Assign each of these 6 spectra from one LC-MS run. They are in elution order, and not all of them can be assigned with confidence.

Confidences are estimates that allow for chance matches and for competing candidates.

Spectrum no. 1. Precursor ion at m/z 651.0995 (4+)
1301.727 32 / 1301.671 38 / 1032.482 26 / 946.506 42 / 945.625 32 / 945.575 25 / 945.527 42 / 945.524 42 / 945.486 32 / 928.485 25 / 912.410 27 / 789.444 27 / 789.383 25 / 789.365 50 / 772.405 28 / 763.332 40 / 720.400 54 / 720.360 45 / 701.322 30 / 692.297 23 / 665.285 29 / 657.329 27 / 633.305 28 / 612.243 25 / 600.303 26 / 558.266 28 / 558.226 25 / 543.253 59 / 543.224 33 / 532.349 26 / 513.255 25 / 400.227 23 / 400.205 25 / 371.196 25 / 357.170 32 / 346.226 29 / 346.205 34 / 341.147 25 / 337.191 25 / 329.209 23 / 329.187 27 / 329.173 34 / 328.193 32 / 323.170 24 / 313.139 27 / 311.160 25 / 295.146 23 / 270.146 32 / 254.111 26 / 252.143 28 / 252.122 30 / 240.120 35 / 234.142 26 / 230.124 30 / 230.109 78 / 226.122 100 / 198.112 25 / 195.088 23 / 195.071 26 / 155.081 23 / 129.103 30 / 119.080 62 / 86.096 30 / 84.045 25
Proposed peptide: TQPSSGVDSAVGTLPATSPQSTSVQAK
Estimated probability: 0.90
Labelled peaks:
1301.727 32 "n/a" / 1301.671 38 "y13" / 1032.482 26 "n/a" / 946.506 42 "n/a" / 945.625 32 "n/a" / 945.575 25 "n/a" / 945.527 42 "n/a" / 945.524 42 "n/a" / 945.486 32 "y9" / 928.485 25 "y9-NH3" / 912.410 27 "b10-H2O" / 789.444 27 "n/a" / 789.383 25 "n/a" / 789.365 50 "n/a" / 772.405 28 "n/a" / 763.332 40 "n/a" / 720.400 54 "y7" / 720.360 45 "n/a" / 701.322 30 "n/a" / 692.297 23 "n/a" / 665.285 29 "n/a" / 657.329 27 "b7" / 633.305 28 "n/a" / 612.243 25 "n/a" / 600.303 26 "n/a" / 558.266 28 "b6" / 558.226 25 "n/a" / 543.253 59 "n/a" / 543.224 33 "n/a" / 532.349 26 "n/a" / 513.255 25 "n/a" / 400.227 23 "n/a" / 400.205 25 "n/a" / 371.196 25 "n/a" / 357.170 32 "n/a" / 346.226 29 "n/a" / 346.205 34 "y3" / 341.147 25 "n/a" / 337.191 25 "n/a" / 329.209 23 "n/a" / 329.187 27 "y3-NH3" / 329.173 34 "n/a" / 328.193 32 "y3-H2O" / 323.170 24 "n/a" / 313.139 27 "n/a" / 311.160 25 "n/a" / 295.146 23 "n/a" / 270.146 32 "n/a" / 254.111 26 "n/a" / 252.143 28 "n/a" / 252.122 30 "n/a" / 240.120 35 "n/a" / 234.142 26 "n/a" / 230.124 30 "n/a" / 230.109 78 "b2" / 226.122 100 "n/a" / 198.112 25 "n/a" / 195.088 23 "n/a" / 195.071 26 "n/a" / 155.081 23 "n/a" / 129.103 30 "y1-H2O" / 119.080 62 "n/a" / 86.096 30 "L/I immonium" / 84.045 25 "Q-NH3 immonium"

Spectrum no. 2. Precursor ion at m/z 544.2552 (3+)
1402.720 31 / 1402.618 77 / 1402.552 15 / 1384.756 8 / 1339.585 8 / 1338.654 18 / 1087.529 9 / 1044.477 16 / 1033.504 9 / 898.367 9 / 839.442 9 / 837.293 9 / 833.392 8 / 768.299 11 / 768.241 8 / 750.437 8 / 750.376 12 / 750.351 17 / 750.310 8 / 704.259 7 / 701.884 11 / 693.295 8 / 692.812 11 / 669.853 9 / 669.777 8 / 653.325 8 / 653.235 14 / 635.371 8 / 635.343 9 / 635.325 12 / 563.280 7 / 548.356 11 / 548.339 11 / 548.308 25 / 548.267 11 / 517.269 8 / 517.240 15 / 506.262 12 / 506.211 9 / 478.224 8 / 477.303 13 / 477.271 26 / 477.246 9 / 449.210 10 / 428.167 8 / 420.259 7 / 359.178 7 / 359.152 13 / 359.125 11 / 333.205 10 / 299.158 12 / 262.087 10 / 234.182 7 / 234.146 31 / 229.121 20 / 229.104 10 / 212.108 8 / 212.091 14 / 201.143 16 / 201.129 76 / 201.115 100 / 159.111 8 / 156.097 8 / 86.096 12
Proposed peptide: DIPNM[Oxidation]FM[Oxidation]DSAGSVSK
Estimated probability: 0.99
Labelled peaks:
1402.720 31 "n/a" / 1402.618 77 "y13" / 1402.552 15 "n/a" / 1384.756 8 "n/a" / 1339.585 8 "n/a" / 1338.654 18 "n/a" / 1087.529 9 "n/a" / 1044.477 16 "y10" / 1033.504 9 "n/a" / 898.367 9 "n/a" / 839.442 9 "n/a" / 837.293 9 "n/a" / 833.392 8 "n/a" / 768.299 11 "n/a" / 768.241 8 "n/a" / 750.437 8 "n/a" / 750.376 12 "n/a" / 750.351 17 "y8" / 750.310 8 "n/a" / 704.259 7 "n/a" / 701.884 11 "n/a" / 693.295 8 "y13-NH3++" / 692.812 11 "y13-H2O++" / 669.853 9 "n/a" / 669.777 8 "n/a" / 653.325 8 "n/a" / 653.235 14 "n/a" / 635.371 8 "n/a" / 635.343 9 "y7" / 635.325 12 "n/a" / 563.280 7 "n/a" / 548.356 11 "n/a" / 548.339 11 "n/a" / 548.308 25 "y6" / 548.267 11 "n/a" / 517.269 8 "n/a" / 517.240 15 "n/a" / 506.262 12 "n/a" / 506.211 9 "internal PNM[Oxidation]F" / 478.224 8 "n/a" / 477.303 13 "n/a" / 477.271 26 "y5" / 477.246 9 "n/a" / 449.210 10 "y9++" / 428.167 8 "n/a" / 420.259 7 "y4" / 359.178 7 "n/a" / 359.152 13 "n/a" / 359.125 11 "n/a" / 333.205 10 "n/a" / 299.158 12 "n/a" / 262.087 10 "n/a" / 234.182 7 "n/a" / 234.146 31 "y2" / 229.121 20 "b2" / 229.104 10 "n/a" / 212.108 8 "n/a" / 212.091 14 "n/a" / 201.143 16 "n/a" / 201.129 76 "a2" / 201.115 100 "n/a" / 159.111 8 "n/a" / 156.097 8 "n/a" / 86.096 12 "L/I immonium"

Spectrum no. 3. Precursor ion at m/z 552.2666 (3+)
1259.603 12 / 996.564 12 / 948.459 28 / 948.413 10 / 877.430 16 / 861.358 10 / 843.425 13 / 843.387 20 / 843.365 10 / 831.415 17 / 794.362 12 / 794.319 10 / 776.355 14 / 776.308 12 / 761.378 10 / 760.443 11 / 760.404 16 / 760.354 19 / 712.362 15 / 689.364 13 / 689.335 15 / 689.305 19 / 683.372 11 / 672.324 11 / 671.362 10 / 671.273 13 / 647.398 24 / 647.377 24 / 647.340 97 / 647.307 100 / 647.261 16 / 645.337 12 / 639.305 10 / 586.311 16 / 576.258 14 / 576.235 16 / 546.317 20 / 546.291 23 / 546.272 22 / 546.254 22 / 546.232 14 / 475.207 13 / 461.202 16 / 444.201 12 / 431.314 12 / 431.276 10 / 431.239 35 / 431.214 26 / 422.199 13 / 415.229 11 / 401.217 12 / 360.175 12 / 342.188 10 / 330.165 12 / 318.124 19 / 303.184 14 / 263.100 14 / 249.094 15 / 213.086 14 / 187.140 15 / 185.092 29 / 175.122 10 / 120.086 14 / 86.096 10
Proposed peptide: DPFDTLATM[Oxidation]TDQQR
Estimated probability: 0.99
Labelled peaks:
1259.603 12 "n/a" / 996.564 12 "n/a" / 948.459 28 "n/a" / 948.413 10 "y8-H2O" / 877.430 16 "n/a" / 861.358 10 "n/a" / 843.425 13 "n/a" / 843.387 20 "b8-H2O" / 843.365 10 "n/a" / 831.415 17 "n/a" / 794.362 12 "y6" / 794.319 10 "n/a" / 776.355 14 "y6-H2O" / 776.308 12 "n/a" / 761.378 10 "y13-H2O++" / 760.443 11 "n/a" / 760.404 16 "n/a" / 760.354 19 "b7" / 712.362 15 "n/a" / 689.364 13 "n/a" / 689.335 15 "n/a" / 689.305 19 "b6" / 683.372 11 "n/a" / 672.324 11 "n/a" / 671.362 10 "n/a" / 671.273 13 "n/a" / 647.398 24 "n/a" / 647.377 24 "n/a" / 647.340 97 "n/a" / 647.307 100 "y5" / 647.261 16 "n/a" / 645.337 12 "internal PFDTLA" / 639.305 10 "y11-H2O++" / 586.311 16 "n/a" / 576.258 14 "n/a" / 576.235 16 "b5" / 546.317 20 "n/a" / 546.291 23 "n/a" / 546.272 22 "n/a" / 546.254 22 "y4" / 546.232 14 "n/a" / 475.207 13 "y8-NH3++" / 461.202 16 "internal PFDT" / 444.201 12 "n/a" / 431.314 12 "n/a" / 431.276 10 "n/a" / 431.239 35 "y3" / 431.214 26 "n/a" / 422.199 13 "n/a" / 415.229 11 "n/a" / 401.217 12 "n/a" / 360.175 12 "n/a" / 342.188 10 "n/a" / 330.165 12 "internal DTL" / 318.124 19 "n/a" / 303.184 14 "y2" / 263.100 14 "n/a" / 249.094 15 "n/a" / 213.086 14 "b2" / 187.140 15 "n/a" / 185.092 29 "a2" / 175.122 10 "y1" / 120.086 14 "n/a" / 86.096 10 "L/I immonium"

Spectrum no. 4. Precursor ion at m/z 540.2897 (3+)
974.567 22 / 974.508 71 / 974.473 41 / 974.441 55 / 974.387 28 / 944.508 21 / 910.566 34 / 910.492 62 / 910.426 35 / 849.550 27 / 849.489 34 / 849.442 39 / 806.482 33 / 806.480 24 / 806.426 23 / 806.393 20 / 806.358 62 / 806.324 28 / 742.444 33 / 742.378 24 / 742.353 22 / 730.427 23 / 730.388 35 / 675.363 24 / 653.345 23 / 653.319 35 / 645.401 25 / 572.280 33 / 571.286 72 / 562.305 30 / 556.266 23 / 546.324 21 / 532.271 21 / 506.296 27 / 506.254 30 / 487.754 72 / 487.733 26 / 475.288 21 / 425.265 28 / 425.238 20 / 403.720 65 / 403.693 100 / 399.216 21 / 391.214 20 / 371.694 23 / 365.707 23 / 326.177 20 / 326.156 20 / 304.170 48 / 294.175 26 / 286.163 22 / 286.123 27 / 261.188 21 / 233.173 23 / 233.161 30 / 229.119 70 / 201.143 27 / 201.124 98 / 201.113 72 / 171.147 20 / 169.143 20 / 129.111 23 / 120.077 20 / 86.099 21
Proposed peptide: DLGVFIPAPM[Oxidation]AQGMR
Estimated probability: 0.55
Other contenders: DLGVFIPAPMAQGM[Oxidation]R (prob. 0.30)
Too few site-determining ions to place the modification firmly.
Labelled peaks under the best match:
974.567 22 "n/a" / 974.508 71 "n/a" / 974.473 41 "n/a" / 974.441 55 "y9" / 974.387 28 "n/a" / 944.508 21 "n/a" / 910.566 34 "n/a" / 910.492 62 "b9" / 910.426 35 "n/a" / 849.550 27 "n/a" / 849.489 34 "n/a" / 849.442 39 "n/a" / 806.482 33 "n/a" / 806.480 24 "n/a" / 806.426 23 "n/a" / 806.393 20 "n/a" / 806.358 62 "y7" / 806.324 28 "n/a" / 742.444 33 "n/a" / 742.378 24 "n/a" / 742.353 22 "y7-CH4SO" / 730.427 23 "n/a" / 730.388 35 "n/a" / 675.363 24 "n/a" / 653.345 23 "n/a" / 653.319 35 "n/a" / 645.401 25 "n/a" / 572.280 33 "n/a" / 571.286 72 "n/a" / 562.305 30 "n/a" / 556.266 23 "n/a" / 546.324 21 "n/a" / 532.271 21 "b5" / 506.296 27 "n/a" / 506.254 30 "n/a" / 487.754 72 "n/a" / 487.733 26 "y9++" / 475.288 21 "n/a" / 425.265 28 "n/a" / 425.238 20 "n/a" / 403.720 65 "n/a" / 403.693 100 "y7++" / 399.216 21 "n/a" / 391.214 20 "n/a" / 371.694 23 "n/a" / 365.707 23 "n/a" / 326.177 20 "n/a" / 326.156 20 "n/a" / 304.170 48 "n/a" / 294.175 26 "n/a" / 286.163 22 "n/a" / 286.123 27 "n/a" / 261.188 21 "n/a" / 233.173 23 "n/a" / 233.161 30 "n/a" / 229.119 70 "b2" / 201.143 27 "n/a" / 201.124 98 "a2" / 201.113 72 "n/a" / 171.147 20 "n/a" / 169.143 20 "n/a" / 129.111 23 "R immonium" / 120.077 20 "F immonium" / 86.099 21 "L/I immonium"

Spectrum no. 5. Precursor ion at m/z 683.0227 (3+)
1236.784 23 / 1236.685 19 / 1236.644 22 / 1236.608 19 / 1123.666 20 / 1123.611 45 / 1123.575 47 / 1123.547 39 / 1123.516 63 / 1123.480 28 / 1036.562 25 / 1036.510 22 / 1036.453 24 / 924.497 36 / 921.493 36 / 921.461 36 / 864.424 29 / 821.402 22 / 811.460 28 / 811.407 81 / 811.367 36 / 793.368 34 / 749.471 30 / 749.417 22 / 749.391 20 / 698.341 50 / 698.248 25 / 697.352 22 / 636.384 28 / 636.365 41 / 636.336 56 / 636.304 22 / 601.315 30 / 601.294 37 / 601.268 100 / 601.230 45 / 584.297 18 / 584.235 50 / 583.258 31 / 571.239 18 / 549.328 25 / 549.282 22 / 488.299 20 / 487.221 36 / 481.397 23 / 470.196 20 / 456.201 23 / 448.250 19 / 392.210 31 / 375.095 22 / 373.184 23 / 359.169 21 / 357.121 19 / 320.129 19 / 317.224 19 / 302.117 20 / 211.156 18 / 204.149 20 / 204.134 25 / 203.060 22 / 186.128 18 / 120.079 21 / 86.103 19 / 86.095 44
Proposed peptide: VGDSQNPLLSDGDLSTMIGK
Estimated probability: 0.99
Labelled peaks:
1236.784 23 "n/a" / 1236.685 19 "n/a" / 1236.644 22 "n/a" / 1236.608 19 "y12" / 1123.666 20 "n/a" / 1123.611 45 "n/a" / 1123.575 47 "n/a" / 1123.547 39 "n/a" / 1123.516 63 "y11" / 1123.480 28 "n/a" / 1036.562 25 "n/a" / 1036.510 22 "y10" / 1036.453 24 "n/a" / 924.497 36 "b9" / 921.493 36 "n/a" / 921.461 36 "y9" / 864.424 29 "y8" / 821.402 22 "n/a" / 811.460 28 "n/a" / 811.407 81 "b8" / 811.367 36 "n/a" / 793.368 34 "b8-H2O" / 749.471 30 "n/a" / 749.417 22 "y7" / 749.391 20 "n/a" / 698.341 50 "b7" / 698.248 25 "n/a" / 697.352 22 "n/a" / 636.384 28 "n/a" / 636.365 41 "n/a" / 636.336 56 "y6" / 636.304 22 "n/a" / 601.315 30 "n/a" / 601.294 37 "n/a" / 601.268 100 "b6" / 601.230 45 "n/a" / 584.297 18 "n/a" / 584.235 50 "b6-NH3" / 583.258 31 "b6-H2O" / 571.239 18 "n/a" / 549.328 25 "y5" / 549.282 22 "n/a" / 488.299 20 "n/a" / 487.221 36 "b5" / 481.397 23 "n/a" / 470.196 20 "b5-NH3" / 456.201 23 "n/a" / 448.250 19 "y4" / 392.210 31 "n/a" / 375.095 22 "n/a" / 373.184 23 "n/a" / 359.169 21 "b4" / 357.121 19 "n/a" / 320.129 19 "internal STM" / 317.224 19 "y3" / 302.117 20 "internal STM-H2O" / 211.156 18 "n/a" / 204.149 20 "n/a" / 204.134 25 "y2" / 203.060 22 "n/a" / 186.128 18 "y2-H2O" / 120.079 21 "n/a" / 86.103 19 "n/a" / 86.095 44 "L/I immonium"

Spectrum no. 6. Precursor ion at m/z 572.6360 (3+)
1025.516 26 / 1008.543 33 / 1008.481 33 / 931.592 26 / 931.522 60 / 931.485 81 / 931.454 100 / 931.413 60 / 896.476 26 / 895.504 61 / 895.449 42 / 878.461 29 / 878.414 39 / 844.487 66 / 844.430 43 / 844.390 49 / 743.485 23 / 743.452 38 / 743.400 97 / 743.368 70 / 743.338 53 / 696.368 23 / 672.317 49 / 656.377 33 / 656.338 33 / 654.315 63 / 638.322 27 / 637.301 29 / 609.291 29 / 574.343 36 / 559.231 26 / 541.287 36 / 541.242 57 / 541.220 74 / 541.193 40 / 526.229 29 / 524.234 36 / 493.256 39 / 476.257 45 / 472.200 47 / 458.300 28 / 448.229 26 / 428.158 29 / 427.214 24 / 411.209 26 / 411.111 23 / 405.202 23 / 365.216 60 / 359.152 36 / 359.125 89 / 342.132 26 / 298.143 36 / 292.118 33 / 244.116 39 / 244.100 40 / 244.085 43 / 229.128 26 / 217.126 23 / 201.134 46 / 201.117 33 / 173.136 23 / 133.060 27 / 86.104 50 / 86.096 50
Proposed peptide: DQDLSILSTSYQFAK
Estimated probability: 0.99
Labelled peaks:
1025.516 26 "n/a" / 1008.543 33 "n/a" / 1008.481 33 "n/a" / 931.592 26 "n/a" / 931.522 60 "n/a" / 931.485 81 "n/a" / 931.454 100 "y8" / 931.413 60 "n/a" / 896.476 26 "n/a" / 895.504 61 "n/a" / 895.449 42 "n/a" / 878.461 29 "n/a" / 878.414 39 "n/a" / 844.487 66 "n/a" / 844.430 43 "y7" / 844.390 49 "n/a" / 743.485 23 "n/a" / 743.452 38 "n/a" / 743.400 97 "n/a" / 743.368 70 "y6" / 743.338 53 "n/a" / 696.368 23 "n/a" / 672.317 49 "b6" / 656.377 33 "n/a" / 656.338 33 "y5" / 654.315 63 "b6-H2O" / 638.322 27 "n/a" / 637.301 29 "n/a" / 609.291 29 "n/a" / 574.343 36 "n/a" / 559.231 26 "b5" / 541.287 36 "n/a" / 541.242 57 "n/a" / 541.220 74 "b5-H2O" / 541.193 40 "n/a" / 526.229 29 "internal SYQF" / 524.234 36 "n/a" / 493.256 39 "n/a" / 476.257 45 "y4-NH3" / 472.200 47 "b4" / 458.300 28 "n/a" / 448.229 26 "n/a" / 428.158 29 "n/a" / 427.214 24 "n/a" / 411.209 26 "n/a" / 411.111 23 "n/a" / 405.202 23 "n/a" / 365.216 60 "y3" / 359.152 36 "n/a" / 359.125 89 "b3" / 342.132 26 "n/a" / 298.143 36 "n/a" / 292.118 33 "n/a" / 244.116 39 "n/a" / 244.100 40 "n/a" / 244.085 43 "b2" / 229.128 26 "n/a" / 217.126 23 "n/a" / 201.134 46 "n/a" / 201.117 33 "y2-NH3" / 173.136 23 "n/a" / 133.060 27 "n/a" / 86.104 50 "n/a" / 86.096 50 "L/I immonium"

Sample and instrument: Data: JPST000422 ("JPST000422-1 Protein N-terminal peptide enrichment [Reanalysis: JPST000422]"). Conditions of this sample: run type: fraction series; organism: Homo sapiens; strain: HEK293T; material: cells; extract: TrypN digest, SCX salt gradient fractionation; fraction: SCX fraction 16. The enzyme used for digestion was trypsin. What were the spectra measured on? Orbitrap Fusion Lumos.